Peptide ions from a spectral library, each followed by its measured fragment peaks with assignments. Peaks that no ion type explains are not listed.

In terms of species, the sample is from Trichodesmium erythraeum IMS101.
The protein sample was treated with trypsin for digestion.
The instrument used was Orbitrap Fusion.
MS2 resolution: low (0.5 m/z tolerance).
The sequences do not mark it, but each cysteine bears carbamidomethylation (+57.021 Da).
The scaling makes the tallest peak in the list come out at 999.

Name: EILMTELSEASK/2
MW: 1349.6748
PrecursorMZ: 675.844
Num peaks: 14
129.07 306 y1-H2O
215.05 999 a2
243.02 404 b2
338.07 177 b3-H2O
356.14 180 b3
521.21 229 y5
560.16 176 a5
634.29 193 y6
763.31 305 y7
864.30 838 y8
865.28 185 y8 iso1
995.30 339 y9
996.35 253 y9 iso1
1108.53 382 y10
Match confidence: 99%